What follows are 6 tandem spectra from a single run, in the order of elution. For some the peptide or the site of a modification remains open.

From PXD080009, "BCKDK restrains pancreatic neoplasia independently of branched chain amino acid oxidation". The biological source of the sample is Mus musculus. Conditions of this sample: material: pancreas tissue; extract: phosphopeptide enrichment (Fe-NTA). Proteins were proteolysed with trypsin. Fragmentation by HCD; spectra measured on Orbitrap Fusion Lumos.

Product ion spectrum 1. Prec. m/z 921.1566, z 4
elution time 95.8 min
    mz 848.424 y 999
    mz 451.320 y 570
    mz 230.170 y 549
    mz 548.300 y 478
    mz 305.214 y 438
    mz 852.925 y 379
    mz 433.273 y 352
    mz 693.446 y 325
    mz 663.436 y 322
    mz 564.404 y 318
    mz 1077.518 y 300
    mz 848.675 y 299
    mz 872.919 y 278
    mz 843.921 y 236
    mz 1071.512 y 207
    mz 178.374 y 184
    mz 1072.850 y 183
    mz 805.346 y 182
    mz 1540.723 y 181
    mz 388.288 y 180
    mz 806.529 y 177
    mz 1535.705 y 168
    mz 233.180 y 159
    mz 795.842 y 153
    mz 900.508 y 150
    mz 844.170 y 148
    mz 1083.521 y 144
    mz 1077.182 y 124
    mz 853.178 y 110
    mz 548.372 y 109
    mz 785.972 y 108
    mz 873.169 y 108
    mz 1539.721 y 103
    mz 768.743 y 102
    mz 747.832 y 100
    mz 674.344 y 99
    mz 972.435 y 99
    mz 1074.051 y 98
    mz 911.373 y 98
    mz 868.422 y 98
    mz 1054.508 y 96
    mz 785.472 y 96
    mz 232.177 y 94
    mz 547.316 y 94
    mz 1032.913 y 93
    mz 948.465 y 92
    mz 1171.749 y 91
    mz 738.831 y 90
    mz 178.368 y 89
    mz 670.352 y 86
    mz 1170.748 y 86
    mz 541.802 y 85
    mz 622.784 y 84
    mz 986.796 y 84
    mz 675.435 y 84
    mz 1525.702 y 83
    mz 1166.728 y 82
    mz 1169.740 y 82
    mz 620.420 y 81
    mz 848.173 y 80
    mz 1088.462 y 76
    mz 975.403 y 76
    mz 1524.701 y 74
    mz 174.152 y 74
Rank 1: [TMTpro]-QNGSNDS[Phospho]DRY[Phospho]S[Phospho]DNDEDSK[TMTpro]IELK[TMTpro] 0.40 / [TMTpro]-QNGS[Phospho]NDS[Phospho]DRYS[Phospho]DNDEDSK[TMTpro]IELK[TMTpro] 0.25 / [TMTpro]-QNGS[Phospho]NDS[Phospho]DRY[Phospho]SDNDEDSK[TMTpro]IELK[TMTpro] 0.10 / [TMTpro]-QNGS[Phospho]NDSDRY[Phospho]S[Phospho]DNDEDSK[TMTpro]IELK[TMTpro] 0.05
Same sequence; the site is what is uncertain.
Peak labels (best match):
    mz 848.424 y 999 annotation unassigned
    mz 451.320 y 570 annotation y1+
    mz 230.170 y 549 annotation unassigned
    mz 548.300 y 478 annotation unassigned
    mz 305.214 y 438 annotation intact tag
    mz 852.925 y 379 annotation unassigned
    mz 433.273 y 352 annotation b1+
    mz 693.446 y 325 annotation y3+
    mz 663.436 y 322 annotation y6++
    mz 564.404 y 318 annotation y2+
    mz 1077.518 y 300 annotation unassigned
    mz 848.675 y 299 annotation unassigned
    mz 872.919 y 278 annotation unassigned
    mz 843.921 y 236 annotation unassigned
    mz 1071.512 y 207 annotation unassigned
    mz 178.374 y 184 annotation unassigned
    mz 1072.850 y 183 annotation unassigned
    mz 805.346 y 182 annotation unassigned
    mz 1540.723 y 181 annotation unassigned
    mz 388.288 y 180 annotation unassigned
    mz 806.529 y 177 annotation y4+
    mz 1535.705 y 168 annotation unassigned
    mz 233.180 y 159 annotation unassigned
    mz 795.842 y 153 annotation unassigned
    mz 900.508 y 150 annotation unassigned
    mz 844.170 y 148 annotation unassigned
    mz 1083.521 y 144 annotation unassigned
    mz 1077.182 y 124 annotation unassigned
    mz 853.178 y 110 annotation unassigned
    mz 548.372 y 109 annotation unassigned
    mz 785.972 y 108 annotation y8++ isotope
    mz 873.169 y 108 annotation unassigned
    mz 1539.721 y 103 annotation unassigned
    mz 768.743 y 102 annotation unassigned
    mz 747.832 y 100 annotation unassigned
    mz 674.344 y 99 annotation b4-NH3+
    mz 972.435 y 99 annotation unassigned
    mz 1074.051 y 98 annotation unassigned
    mz 911.373 y 98 annotation unassigned
    mz 868.422 y 98 annotation unassigned
    mz 1054.508 y 96 annotation unassigned
    mz 785.472 y 96 annotation y8++
    mz 232.177 y 94 annotation unassigned
    mz 547.316 y 94 annotation b2+
    mz 1032.913 y 93 annotation unassigned
    mz 948.465 y 92 annotation unassigned
    mz 1171.749 y 91 annotation unassigned
    mz 738.831 y 90 annotation unassigned
    mz 178.368 y 89 annotation unassigned
    mz 670.352 y 86 annotation unassigned
    mz 1170.748 y 86 annotation unassigned
    mz 541.802 y 85 annotation unassigned
    mz 622.784 y 84 annotation unassigned
    mz 986.796 y 84 annotation unassigned
    mz 675.435 y 84 annotation y3-H2O+
    mz 1525.702 y 83 annotation unassigned
    mz 1166.728 y 82 annotation unassigned
    mz 1169.740 y 82 annotation unassigned
    mz 620.420 y 81 annotation unassigned
    mz 848.173 y 80 annotation unassigned
    mz 1088.462 y 76 annotation unassigned
    mz 975.403 y 76 annotation unassigned
    mz 1524.701 y 74 annotation unassigned
    mz 174.152 y 74 annotation unassigned

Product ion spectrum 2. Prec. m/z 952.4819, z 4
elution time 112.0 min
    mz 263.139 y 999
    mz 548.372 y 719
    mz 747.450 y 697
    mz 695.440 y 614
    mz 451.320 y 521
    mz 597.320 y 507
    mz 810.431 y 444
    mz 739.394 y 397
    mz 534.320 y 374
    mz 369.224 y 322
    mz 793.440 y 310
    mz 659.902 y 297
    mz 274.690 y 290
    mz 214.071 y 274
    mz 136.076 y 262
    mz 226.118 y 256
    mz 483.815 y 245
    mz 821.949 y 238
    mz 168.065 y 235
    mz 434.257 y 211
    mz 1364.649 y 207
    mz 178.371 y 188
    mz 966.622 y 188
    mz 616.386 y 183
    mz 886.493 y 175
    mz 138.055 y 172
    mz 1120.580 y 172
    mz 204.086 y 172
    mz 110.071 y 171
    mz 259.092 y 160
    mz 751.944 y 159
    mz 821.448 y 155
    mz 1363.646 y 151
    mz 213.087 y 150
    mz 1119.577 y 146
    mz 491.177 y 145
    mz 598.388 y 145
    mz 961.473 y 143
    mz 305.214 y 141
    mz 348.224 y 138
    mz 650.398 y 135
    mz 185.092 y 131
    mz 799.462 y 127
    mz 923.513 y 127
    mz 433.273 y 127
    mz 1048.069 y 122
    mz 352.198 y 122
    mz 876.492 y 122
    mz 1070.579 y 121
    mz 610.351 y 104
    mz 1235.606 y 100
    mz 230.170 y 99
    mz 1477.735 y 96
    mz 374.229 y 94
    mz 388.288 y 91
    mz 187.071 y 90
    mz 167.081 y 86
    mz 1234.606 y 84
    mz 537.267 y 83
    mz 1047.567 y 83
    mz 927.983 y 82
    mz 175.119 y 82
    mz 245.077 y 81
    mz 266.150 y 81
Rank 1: [TMTpro]-EYPVPS[Phospho]LPTRQSPLQNHLEDNEEPPALPPR via the M+2 peak 0.60 / [TMTpro]-EYPVPSLPTRQS[Phospho]PLQNHLEDNEEPPALPPR via the M+2 peak 0.25
Same sequence; the site is what is uncertain.
Taxon: Mus musculus
Peak labels (best match):
    mz 263.139 y 999 annotation unassigned
    mz 548.372 y 719 annotation unassigned
    mz 747.450 y 697 annotation y7+
    mz 695.440 y 614 annotation unassigned
    mz 451.320 y 521 annotation unassigned
    mz 597.320 y 507 annotation b2+
    mz 810.431 y 444 annotation unassigned
    mz 739.394 y 397 annotation unassigned
    mz 534.320 y 374 annotation unassigned
    mz 369.224 y 322 annotation y3+
    mz 793.440 y 310 annotation b4+
    mz 659.902 y 297 annotation unassigned
    mz 274.690 y 290 annotation unassigned
    mz 214.071 y 274 annotation unassigned
    mz 136.076 y 262 annotation imm. Y
    mz 226.118 y 256 annotation unassigned
    mz 483.815 y 245 annotation unassigned
    mz 821.949 y 238 annotation b12-H3PO4++ isotope
    mz 168.065 y 235 annotation unassigned
    mz 434.257 y 211 annotation b1+
    mz 1364.649 y 207 annotation y12+ isotope
    mz 178.371 y 188 annotation unassigned
    mz 966.622 y 188 annotation unassigned
    mz 616.386 y 183 annotation unassigned
    mz 886.493 y 175 annotation unassigned
    mz 138.055 y 172 annotation unassigned
    mz 1120.580 y 172 annotation y10+ isotope
    mz 204.086 y 172 annotation unassigned
    mz 110.071 y 171 annotation imm. H
    mz 259.092 y 160 annotation unassigned
    mz 751.944 y 159 annotation unassigned
    mz 821.448 y 155 annotation b12-H3PO4++
    mz 1363.646 y 151 annotation y12+
    mz 213.087 y 150 annotation unassigned
    mz 1119.577 y 146 annotation y10+
    mz 491.177 y 145 annotation unassigned
    mz 598.388 y 145 annotation unassigned
    mz 961.473 y 143 annotation unassigned
    mz 305.214 y 141 annotation intact tag
    mz 348.224 y 138 annotation unassigned
    mz 650.398 y 135 annotation y6+
    mz 185.092 y 131 annotation unassigned
    mz 799.462 y 127 annotation unassigned
    mz 923.513 y 127 annotation unassigned
    mz 433.273 y 127 annotation unassigned
    mz 1048.069 y 122 annotation b16-H3PO4++ isotope
    mz 352.198 y 122 annotation y3-NH3+
    mz 876.492 y 122 annotation y8+
    mz 1070.579 y 121 annotation unassigned
    mz 610.351 y 104 annotation unassigned
    mz 1235.606 y 100 annotation y11+ isotope
    mz 230.170 y 99 annotation unassigned
    mz 1477.735 y 96 annotation unassigned
    mz 374.229 y 94 annotation y7++
    mz 388.288 y 91 annotation unassigned
    mz 187.071 y 90 annotation unassigned
    mz 167.081 y 86 annotation unassigned
    mz 1234.606 y 84 annotation y11+
    mz 537.267 y 83 annotation unassigned
    mz 1047.567 y 83 annotation b16-H3PO4++
    mz 927.983 y 82 annotation unassigned
    mz 175.119 y 82 annotation y1+
    mz 245.077 y 81 annotation unassigned
    mz 266.150 y 81 annotation internal-PPA

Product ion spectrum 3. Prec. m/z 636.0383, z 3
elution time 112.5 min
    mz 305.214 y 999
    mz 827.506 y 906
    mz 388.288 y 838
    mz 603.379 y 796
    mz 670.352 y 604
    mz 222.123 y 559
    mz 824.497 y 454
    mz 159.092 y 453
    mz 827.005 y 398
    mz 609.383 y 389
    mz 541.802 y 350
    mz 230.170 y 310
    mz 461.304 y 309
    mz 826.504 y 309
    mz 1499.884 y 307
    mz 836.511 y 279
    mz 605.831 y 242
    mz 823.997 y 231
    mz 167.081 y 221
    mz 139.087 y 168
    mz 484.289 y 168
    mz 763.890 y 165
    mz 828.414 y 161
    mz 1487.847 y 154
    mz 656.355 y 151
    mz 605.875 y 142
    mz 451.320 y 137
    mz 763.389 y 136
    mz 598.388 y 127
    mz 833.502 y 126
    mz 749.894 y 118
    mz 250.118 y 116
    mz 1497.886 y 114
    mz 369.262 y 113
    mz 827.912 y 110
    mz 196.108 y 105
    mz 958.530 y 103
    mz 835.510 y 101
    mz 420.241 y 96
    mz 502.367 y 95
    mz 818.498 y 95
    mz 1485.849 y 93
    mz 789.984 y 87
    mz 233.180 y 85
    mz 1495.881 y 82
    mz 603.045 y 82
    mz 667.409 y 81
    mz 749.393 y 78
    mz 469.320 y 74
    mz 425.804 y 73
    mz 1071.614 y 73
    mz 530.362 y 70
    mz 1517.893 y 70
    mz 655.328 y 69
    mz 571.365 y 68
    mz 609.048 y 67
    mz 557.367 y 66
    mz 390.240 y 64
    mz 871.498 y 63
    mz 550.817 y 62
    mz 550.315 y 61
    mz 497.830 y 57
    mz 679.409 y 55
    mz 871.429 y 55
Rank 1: [TMTpro]-K[TMTpro]LSGFS[Phospho]FK[TMTpro] 0.90
Formula: C68[13C]21H144N13[15N]6O23P
Taxon: Mus musculus
Order taken from the database: none
Peak labels:
    mz 305.214 y 999 annotation intact tag
    mz 827.506 y 906 annotation unassigned
    mz 388.288 y 838 annotation unassigned
    mz 603.379 y 796 annotation prec-H3PO4+++
    mz 670.352 y 604 annotation unassigned
    mz 222.123 y 559 annotation unassigned
    mz 824.497 y 454 annotation unassigned
    mz 159.092 y 453 annotation unassigned
    mz 827.005 y 398 annotation unassigned
    mz 609.383 y 389 annotation unassigned
    mz 541.802 y 350 annotation unassigned
    mz 230.170 y 310 annotation unassigned
    mz 461.304 y 309 annotation unassigned
    mz 826.504 y 309 annotation unassigned
    mz 1499.884 y 307 annotation unassigned
    mz 836.511 y 279 annotation unassigned
    mz 605.831 y 242 annotation unassigned
    mz 823.997 y 231 annotation unassigned
    mz 167.081 y 221 annotation unassigned
    mz 139.087 y 168 annotation unassigned
    mz 484.289 y 168 annotation unassigned
    mz 763.890 y 165 annotation unassigned
    mz 828.414 y 161 annotation unassigned
    mz 1487.847 y 154 annotation unassigned
    mz 656.355 y 151 annotation unassigned
    mz 605.875 y 142 annotation b6-H3PO4++
    mz 451.320 y 137 annotation y1+
    mz 763.389 y 136 annotation unassigned
    mz 598.388 y 127 annotation y2+
    mz 833.502 y 126 annotation unassigned
    mz 749.894 y 118 annotation unassigned
    mz 250.118 y 116 annotation unassigned
    mz 1497.886 y 114 annotation unassigned
    mz 369.262 y 113 annotation b1++
    mz 827.912 y 110 annotation unassigned
    mz 196.108 y 105 annotation unassigned
    mz 958.530 y 103 annotation y6-H3PO4+
    mz 835.510 y 101 annotation unassigned
    mz 420.241 y 96 annotation unassigned
    mz 502.367 y 95 annotation unassigned
    mz 818.498 y 95 annotation unassigned
    mz 1485.849 y 93 annotation unassigned
    mz 789.984 y 87 annotation unassigned
    mz 233.180 y 85 annotation unassigned
    mz 1495.881 y 82 annotation unassigned
    mz 603.045 y 82 annotation unassigned
    mz 667.409 y 81 annotation y3-H3PO4+
    mz 749.393 y 78 annotation unassigned
    mz 469.320 y 74 annotation b3++
    mz 425.804 y 73 annotation b2++
    mz 1071.614 y 73 annotation y7-H3PO4+
    mz 530.362 y 70 annotation unassigned
    mz 1517.893 y 70 annotation unassigned
    mz 655.328 y 69 annotation unassigned
    mz 571.365 y 68 annotation b5++
    mz 609.048 y 67 annotation unassigned
    mz 557.367 y 66 annotation unassigned
    mz 390.240 y 64 annotation unassigned
    mz 871.498 y 63 annotation y5-H3PO4+
    mz 550.817 y 62 annotation unassigned
    mz 550.315 y 61 annotation unassigned
    mz 497.830 y 57 annotation b4++
    mz 679.409 y 55 annotation b7-H3PO4++
    mz 871.429 y 55 annotation unassigned

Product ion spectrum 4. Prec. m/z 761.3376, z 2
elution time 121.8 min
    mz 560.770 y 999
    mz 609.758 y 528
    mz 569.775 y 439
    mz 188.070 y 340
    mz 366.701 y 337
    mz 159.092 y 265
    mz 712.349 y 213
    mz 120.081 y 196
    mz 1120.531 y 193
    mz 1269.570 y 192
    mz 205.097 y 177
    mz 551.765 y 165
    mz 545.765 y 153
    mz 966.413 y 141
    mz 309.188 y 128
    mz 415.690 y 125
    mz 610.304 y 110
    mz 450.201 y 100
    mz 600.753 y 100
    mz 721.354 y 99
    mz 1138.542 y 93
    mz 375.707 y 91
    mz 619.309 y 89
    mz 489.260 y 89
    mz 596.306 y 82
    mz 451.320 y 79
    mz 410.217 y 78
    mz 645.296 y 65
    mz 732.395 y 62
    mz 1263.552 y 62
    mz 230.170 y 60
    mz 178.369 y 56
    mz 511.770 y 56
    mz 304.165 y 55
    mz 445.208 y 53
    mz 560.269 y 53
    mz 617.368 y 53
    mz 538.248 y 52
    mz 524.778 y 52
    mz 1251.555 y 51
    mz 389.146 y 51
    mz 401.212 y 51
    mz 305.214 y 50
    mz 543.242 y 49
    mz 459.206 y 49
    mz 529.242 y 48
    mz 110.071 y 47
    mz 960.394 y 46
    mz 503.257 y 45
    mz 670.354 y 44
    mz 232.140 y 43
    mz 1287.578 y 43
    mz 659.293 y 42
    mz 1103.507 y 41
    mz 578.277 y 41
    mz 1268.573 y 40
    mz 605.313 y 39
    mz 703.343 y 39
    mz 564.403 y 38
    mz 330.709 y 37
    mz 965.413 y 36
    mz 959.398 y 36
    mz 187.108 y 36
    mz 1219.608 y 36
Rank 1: [TMTpro]-RSS[Phospho]DSWDVW 0.55 / [TMTpro]-RS[Phospho]SDSWDVW 0.40
Same sequence; the site is what is uncertain.
Taxon: Mus musculus
Peak labels (best match):
    mz 560.770 y 999 annotation b7-H3PO4++
    mz 609.758 y 528 annotation b7++
    mz 569.775 y 439 annotation unassigned
    mz 188.070 y 340 annotation unassigned
    mz 366.701 y 337 annotation b4-H3PO4++
    mz 159.092 y 265 annotation imm. W
    mz 712.349 y 213 annotation prec-H3PO4++
    mz 120.081 y 196 annotation unassigned
    mz 1120.531 y 193 annotation b7-H3PO4+
    mz 1269.570 y 192 annotation unassigned
    mz 205.097 y 177 annotation y1+
    mz 551.765 y 165 annotation unassigned
    mz 545.765 y 153 annotation unassigned
    mz 966.413 y 141 annotation unassigned
    mz 309.188 y 128 annotation unassigned
    mz 415.690 y 125 annotation b4++
    mz 610.304 y 110 annotation b8-H3PO4++
    mz 450.201 y 100 annotation b5-H2O++
    mz 600.753 y 100 annotation b7-H2O++
    mz 721.354 y 99 annotation unassigned
    mz 1138.542 y 93 annotation unassigned
    mz 375.707 y 91 annotation unassigned
    mz 619.309 y 89 annotation unassigned
    mz 489.260 y 89 annotation unassigned
    mz 596.306 y 82 annotation unassigned
    mz 451.320 y 79 annotation unassigned
    mz 410.217 y 78 annotation b5-H3PO4++
    mz 645.296 y 65 annotation unassigned
    mz 732.395 y 62 annotation b4-H3PO4+
    mz 1263.552 y 62 annotation unassigned
    mz 230.170 y 60 annotation unassigned
    mz 178.369 y 56 annotation unassigned
    mz 511.770 y 56 annotation unassigned
    mz 304.165 y 55 annotation y2+
    mz 445.208 y 53 annotation unassigned
    mz 560.269 y 53 annotation unassigned
    mz 617.368 y 53 annotation b3-H3PO4+
    mz 538.248 y 52 annotation unassigned
    mz 524.778 y 52 annotation unassigned
    mz 1251.555 y 51 annotation unassigned
    mz 389.146 y 51 annotation internal-DSW
    mz 401.212 y 51 annotation unassigned
    mz 305.214 y 50 annotation intact tag
    mz 543.242 y 49 annotation b6-H2O++
    mz 459.206 y 49 annotation b5++
    mz 529.242 y 48 annotation unassigned
    mz 110.071 y 47 annotation unassigned
    mz 960.394 y 46 annotation unassigned
    mz 503.257 y 45 annotation b6-H3PO4++
    mz 670.354 y 44 annotation unassigned
    mz 232.140 y 43 annotation unassigned
    mz 1287.578 y 43 annotation unassigned
    mz 659.293 y 42 annotation b8++
    mz 1103.507 y 41 annotation unassigned
    mz 578.277 y 41 annotation unassigned
    mz 1268.573 y 40 annotation unassigned
    mz 605.313 y 39 annotation unassigned
    mz 703.343 y 39 annotation unassigned
    mz 564.403 y 38 annotation unassigned
    mz 330.709 y 37 annotation unassigned
    mz 965.413 y 36 annotation unassigned
    mz 959.398 y 36 annotation unassigned
    mz 187.108 y 36 annotation unassigned
    mz 1219.608 y 36 annotation b8-H3PO4+

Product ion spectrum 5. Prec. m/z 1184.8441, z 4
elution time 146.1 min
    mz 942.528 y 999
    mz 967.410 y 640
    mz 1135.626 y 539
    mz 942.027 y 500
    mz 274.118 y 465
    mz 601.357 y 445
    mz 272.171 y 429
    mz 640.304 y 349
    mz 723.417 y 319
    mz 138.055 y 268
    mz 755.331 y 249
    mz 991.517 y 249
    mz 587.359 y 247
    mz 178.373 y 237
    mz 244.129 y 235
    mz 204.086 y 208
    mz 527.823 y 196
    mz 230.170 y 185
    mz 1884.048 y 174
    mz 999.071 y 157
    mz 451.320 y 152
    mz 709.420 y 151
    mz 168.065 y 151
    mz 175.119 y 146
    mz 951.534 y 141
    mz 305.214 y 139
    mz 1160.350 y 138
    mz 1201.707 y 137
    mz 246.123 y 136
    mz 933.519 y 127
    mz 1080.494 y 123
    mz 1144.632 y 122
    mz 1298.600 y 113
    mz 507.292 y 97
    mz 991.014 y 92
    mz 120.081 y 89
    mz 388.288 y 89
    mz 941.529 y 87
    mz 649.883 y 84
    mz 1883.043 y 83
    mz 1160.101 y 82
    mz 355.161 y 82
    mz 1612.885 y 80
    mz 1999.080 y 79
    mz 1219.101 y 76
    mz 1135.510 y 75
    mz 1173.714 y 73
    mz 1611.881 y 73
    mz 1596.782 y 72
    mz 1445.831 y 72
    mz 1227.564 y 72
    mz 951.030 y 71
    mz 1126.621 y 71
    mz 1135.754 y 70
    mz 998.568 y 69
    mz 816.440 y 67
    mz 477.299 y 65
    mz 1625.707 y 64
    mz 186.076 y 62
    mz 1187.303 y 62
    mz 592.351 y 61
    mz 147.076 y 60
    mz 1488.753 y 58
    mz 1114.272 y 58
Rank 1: [TMTpro]-SK[TMTpro]ETFPFPTTLDIDK[TMTpro]LHES[Phospho]EEAFIPDDSSQYR via the M+1 peak 0.85
Formula: C191[13C]21H324N43[15N]6O70P
Taxon: Mus musculus
Order taken from the database: S1-E3, P8-E21, P25-D26, S28-Y31
Peak labels:
    mz 942.528 y 999 annotation unassigned
    mz 967.410 y 640 annotation y8+
    mz 1135.626 y 539 annotation unassigned
    mz 942.027 y 500 annotation unassigned
    mz 274.118 y 465 annotation unassigned
    mz 601.357 y 445 annotation b5++
    mz 272.171 y 429 annotation unassigned
    mz 640.304 y 349 annotation y5+
    mz 723.417 y 319 annotation b7++
    mz 138.055 y 268 annotation unassigned
    mz 755.331 y 249 annotation y6+
    mz 991.517 y 249 annotation unassigned
    mz 587.359 y 247 annotation unassigned
    mz 178.373 y 237 annotation unassigned
    mz 244.129 y 235 annotation unassigned
    mz 204.086 y 208 annotation unassigned
    mz 527.823 y 196 annotation b4++
    mz 230.170 y 185 annotation unassigned
    mz 1884.048 y 174 annotation unassigned
    mz 999.071 y 157 annotation unassigned
    mz 451.320 y 152 annotation unassigned
    mz 709.420 y 151 annotation unassigned
    mz 168.065 y 151 annotation unassigned
    mz 175.119 y 146 annotation y1+
    mz 951.534 y 141 annotation unassigned
    mz 305.214 y 139 annotation intact tag
    mz 1160.350 y 138 annotation prec-H3PO4++++ isotope
    mz 1201.707 y 137 annotation b5+
    mz 246.123 y 136 annotation unassigned
    mz 933.519 y 127 annotation unassigned
    mz 1080.494 y 123 annotation y9+
    mz 1144.632 y 122 annotation unassigned
    mz 1298.600 y 113 annotation y11+
    mz 507.292 y 97 annotation unassigned
    mz 991.014 y 92 annotation unassigned
    mz 120.081 y 89 annotation imm. F
    mz 388.288 y 89 annotation unassigned
    mz 941.529 y 87 annotation unassigned
    mz 649.883 y 84 annotation b6++
    mz 1883.043 y 83 annotation unassigned
    mz 1160.101 y 82 annotation prec-H3PO4++++
    mz 355.161 y 82 annotation unassigned
    mz 1612.885 y 80 annotation unassigned
    mz 1999.080 y 79 annotation unassigned
    mz 1219.101 y 76 annotation y18-H3PO4++
    mz 1135.510 y 75 annotation unassigned
    mz 1173.714 y 73 annotation a5+
    mz 1611.881 y 73 annotation unassigned
    mz 1596.782 y 72 annotation y25-H3PO4++
    mz 1445.831 y 72 annotation b7+
    mz 1227.564 y 72 annotation y10+
    mz 951.030 y 71 annotation unassigned
    mz 1126.621 y 71 annotation unassigned
    mz 1135.754 y 70 annotation unassigned
    mz 998.568 y 69 annotation unassigned
    mz 816.440 y 67 annotation unassigned
    mz 477.299 y 65 annotation b3++
    mz 1625.707 y 64 annotation y14-H3PO4+
    mz 186.076 y 62 annotation unassigned
    mz 1187.303 y 62 annotation unassigned
    mz 592.351 y 61 annotation b5-H2O++
    mz 147.076 y 60 annotation unassigned
    mz 1488.753 y 58 annotation unassigned
    mz 1114.272 y 58 annotation unassigned

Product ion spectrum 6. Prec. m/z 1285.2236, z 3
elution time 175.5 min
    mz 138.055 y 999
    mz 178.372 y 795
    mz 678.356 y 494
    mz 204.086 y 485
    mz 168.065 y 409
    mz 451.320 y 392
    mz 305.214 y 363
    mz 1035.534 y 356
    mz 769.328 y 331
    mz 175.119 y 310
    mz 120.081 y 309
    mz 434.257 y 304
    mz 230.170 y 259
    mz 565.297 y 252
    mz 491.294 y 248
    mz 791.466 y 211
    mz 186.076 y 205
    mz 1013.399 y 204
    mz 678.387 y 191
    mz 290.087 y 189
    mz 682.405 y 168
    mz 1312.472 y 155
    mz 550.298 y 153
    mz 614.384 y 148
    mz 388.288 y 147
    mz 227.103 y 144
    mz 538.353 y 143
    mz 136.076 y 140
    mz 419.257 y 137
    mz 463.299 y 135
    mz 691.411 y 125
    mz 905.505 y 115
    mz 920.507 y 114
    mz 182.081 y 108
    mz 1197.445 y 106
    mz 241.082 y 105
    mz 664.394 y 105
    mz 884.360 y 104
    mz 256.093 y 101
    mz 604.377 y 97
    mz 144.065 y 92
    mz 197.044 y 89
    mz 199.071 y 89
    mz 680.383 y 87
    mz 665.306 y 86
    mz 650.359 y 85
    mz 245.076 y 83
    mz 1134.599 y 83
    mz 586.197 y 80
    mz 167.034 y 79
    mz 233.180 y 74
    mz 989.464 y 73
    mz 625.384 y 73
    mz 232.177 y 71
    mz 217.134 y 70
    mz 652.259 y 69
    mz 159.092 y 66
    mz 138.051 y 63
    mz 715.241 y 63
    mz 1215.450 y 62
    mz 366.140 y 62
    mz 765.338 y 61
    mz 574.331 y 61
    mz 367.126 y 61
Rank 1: [TMTpro]-WLSVDFNNWK[TMTpro]DWEDDS[Phospho]DEDMSNFDR 0.90
Formula: C154[13C]14H236N37[15N]4O59PS
Taxon: Mus musculus
Order taken from the database: V4-D5, F6-D17, M20-D24
Peak labels:
    mz 138.055 y 999 annotation unassigned
    mz 178.372 y 795 annotation unassigned
    mz 678.356 y 494 annotation unassigned
    mz 204.086 y 485 annotation unassigned
    mz 168.065 y 409 annotation unassigned
    mz 451.320 y 392 annotation unassigned
    mz 305.214 y 363 annotation intact tag
    mz 1035.534 y 356 annotation unassigned
    mz 769.328 y 331 annotation y6+
    mz 175.119 y 310 annotation y1+
    mz 120.081 y 309 annotation imm. F
    mz 434.257 y 304 annotation unassigned
    mz 230.170 y 259 annotation unassigned
    mz 565.297 y 252 annotation unassigned
    mz 491.294 y 248 annotation b1+
    mz 791.466 y 211 annotation unassigned
    mz 186.076 y 205 annotation unassigned
    mz 1013.399 y 204 annotation y8+
    mz 678.387 y 191 annotation unassigned
    mz 290.087 y 189 annotation unassigned
    mz 682.405 y 168 annotation unassigned
    mz 1312.472 y 155 annotation y11-H3PO4+
    mz 550.298 y 153 annotation unassigned
    mz 614.384 y 148 annotation unassigned
    mz 388.288 y 147 annotation unassigned
    mz 227.103 y 144 annotation unassigned
    mz 538.353 y 143 annotation unassigned
    mz 136.076 y 140 annotation unassigned
    mz 419.257 y 137 annotation unassigned
    mz 463.299 y 135 annotation a1+
    mz 691.411 y 125 annotation b3+
    mz 905.505 y 115 annotation b5+
    mz 920.507 y 114 annotation unassigned
    mz 182.081 y 108 annotation unassigned
    mz 1197.445 y 106 annotation y10-H3PO4+
    mz 241.082 y 105 annotation unassigned
    mz 664.394 y 105 annotation unassigned
    mz 884.360 y 104 annotation y7+
    mz 256.093 y 101 annotation unassigned
    mz 604.377 y 97 annotation b2+
    mz 144.065 y 92 annotation unassigned
    mz 197.044 y 89 annotation unassigned
    mz 199.071 y 89 annotation unassigned
    mz 680.383 y 87 annotation unassigned
    mz 665.306 y 86 annotation unassigned
    mz 650.359 y 85 annotation unassigned
    mz 245.076 y 83 annotation unassigned
    mz 1134.599 y 83 annotation unassigned
    mz 586.197 y 80 annotation unassigned
    mz 167.034 y 79 annotation unassigned
    mz 233.180 y 74 annotation unassigned
    mz 989.464 y 73 annotation unassigned
    mz 625.384 y 73 annotation unassigned
    mz 232.177 y 71 annotation unassigned
    mz 217.134 y 70 annotation unassigned
    mz 652.259 y 69 annotation unassigned
    mz 159.092 y 66 annotation imm. W
    mz 138.051 y 63 annotation unassigned
    mz 715.241 y 63 annotation unassigned
    mz 1215.450 y 62 annotation unassigned
    mz 366.140 y 62 annotation unassigned
    mz 765.338 y 61 annotation unassigned
    mz 574.331 y 61 annotation unassigned
    mz 367.126 y 61 annotation unassigned